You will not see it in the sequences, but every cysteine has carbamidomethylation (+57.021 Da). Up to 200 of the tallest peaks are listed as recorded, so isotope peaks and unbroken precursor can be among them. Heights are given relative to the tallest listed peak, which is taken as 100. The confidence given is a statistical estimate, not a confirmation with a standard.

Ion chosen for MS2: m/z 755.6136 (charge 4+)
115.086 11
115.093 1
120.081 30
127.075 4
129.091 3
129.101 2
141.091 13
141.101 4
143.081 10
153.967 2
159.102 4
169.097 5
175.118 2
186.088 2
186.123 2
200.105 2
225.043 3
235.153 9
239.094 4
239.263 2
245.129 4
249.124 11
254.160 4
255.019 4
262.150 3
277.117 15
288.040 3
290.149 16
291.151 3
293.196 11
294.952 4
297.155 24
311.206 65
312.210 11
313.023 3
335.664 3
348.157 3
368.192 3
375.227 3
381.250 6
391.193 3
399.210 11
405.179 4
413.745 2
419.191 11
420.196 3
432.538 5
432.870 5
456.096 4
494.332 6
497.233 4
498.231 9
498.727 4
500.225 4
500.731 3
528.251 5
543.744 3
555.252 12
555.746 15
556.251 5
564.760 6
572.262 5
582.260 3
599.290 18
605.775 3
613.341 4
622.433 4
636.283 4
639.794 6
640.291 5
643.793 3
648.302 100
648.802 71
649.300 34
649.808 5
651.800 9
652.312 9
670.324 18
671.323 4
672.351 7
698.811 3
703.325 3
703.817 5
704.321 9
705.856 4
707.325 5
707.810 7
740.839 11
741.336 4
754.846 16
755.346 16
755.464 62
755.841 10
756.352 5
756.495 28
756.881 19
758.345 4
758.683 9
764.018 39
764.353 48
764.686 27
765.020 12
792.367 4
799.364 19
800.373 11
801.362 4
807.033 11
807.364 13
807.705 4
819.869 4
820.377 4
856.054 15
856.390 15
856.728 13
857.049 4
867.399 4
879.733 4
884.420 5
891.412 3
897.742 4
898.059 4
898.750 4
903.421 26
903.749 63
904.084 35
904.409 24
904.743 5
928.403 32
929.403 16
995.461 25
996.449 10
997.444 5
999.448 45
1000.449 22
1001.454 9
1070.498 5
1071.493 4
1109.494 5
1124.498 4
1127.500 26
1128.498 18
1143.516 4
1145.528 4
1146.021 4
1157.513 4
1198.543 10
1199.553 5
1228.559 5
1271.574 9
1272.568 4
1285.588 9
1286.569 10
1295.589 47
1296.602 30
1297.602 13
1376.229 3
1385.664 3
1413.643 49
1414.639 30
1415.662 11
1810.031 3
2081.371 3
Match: [Acetyl]-LRAAFEPRPGEDSAGQPAQAEEAAEHSR (99%)
Modified residues: acetylation on the N-terminus
Formula: C126H195N41O46
Monoisotopic mass: 3018.4180 Da
Explained intensity: 63%
Cleavages seen: 19 of 27
Protein: Tigger transposable element-derived protein 5 (TIGD5, Q53EQ6)
Species: Homo sapiens
Observed mass: 3018.425 Da
Fragment matches:
m/z 115.086: internal-AA-CO
m/z 120.081: imm. F
m/z 141.101: internal-PA-CO
m/z 143.081: internal-AA
m/z 169.097: internal-PA
m/z 175.118: y1+
m/z 186.088: internal-GQ
m/z 200.105: y3++
m/z 245.129: y2-NH3+
m/z 249.124: internal-FE-CO
m/z 254.160: internal-PR
m/z 262.150: y2+
m/z 277.117: internal-FE
m/z 290.149: internal-AAF
m/z 291.151: internal-AAF iso1
m/z 297.155: internal-QPA
m/z 335.664: y6++
m/z 348.157: internal-AFE
m/z 368.192: internal-PAQA
m/z 399.210: y3+
m/z 419.191: internal-AAFE
m/z 420.196: internal-AAFE iso1
m/z 432.538: y12+++
m/z 432.870: y12+++ iso1
m/z 497.233: internal-PAQAE
m/z 500.225: y9++
m/z 500.731: y9++ iso1
m/z 528.251: y4+
m/z 555.252: y10-H2O++
m/z 555.746: y10-NH3++
m/z 556.251: y10-NH3++ iso1
m/z 582.260: y5-NH3+
m/z 599.290: y5+
m/z 639.794: y12-NH3++
m/z 640.291: y12-NH3++ iso1
m/z 648.302: y12++
m/z 648.802: y12++ iso1
m/z 649.300: y12++ iso2
m/z 649.808: y12++ iso3
m/z 652.312: y6-H2O+
m/z 670.324: y6+
m/z 671.323: y6+ iso1
m/z 703.325: y13-H2O++
m/z 703.817: y13-NH3++
m/z 704.321: y13-NH3++ iso1
m/z 740.839: y14++
m/z 741.336: y14++ iso1
m/z 764.018: y22+++
m/z 764.353: y22+++ iso1
m/z 764.686: y22+++ iso2
m/z 765.020: y22+++ iso3
m/z 799.364: y7+
m/z 800.373: y7+ iso1
m/z 807.033: y23+++
m/z 807.364: y23+++ iso1
m/z 807.705: y23+++ iso2
m/z 819.869: y16++
m/z 820.377: y16++ iso1
m/z 856.054: y24+++
m/z 856.390: y24+++ iso1
m/z 856.728: y24+++ iso2
m/z 879.733: y25+++
m/z 903.421: y26+++
m/z 903.749: y26+++ iso1
m/z 904.084: y26+++ iso2
m/z 928.403: y8+
m/z 929.403: y8+ iso1
m/z 999.448: y9+
m/z 1000.449: y9+ iso1
m/z 1001.454: y9+ iso2
m/z 1109.494: y10-H2O+
m/z 1127.500: y10+
m/z 1128.498: y10+ iso1
m/z 1145.528: y22++
m/z 1146.021: y22++ iso1
m/z 1198.543: y11+
m/z 1199.553: y11+ iso1
m/z 1295.589: y12+
m/z 1296.602: y12+ iso1
m/z 1297.602: y12+ iso2

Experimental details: Organism: Homo sapiens. Dissociation method: HCD.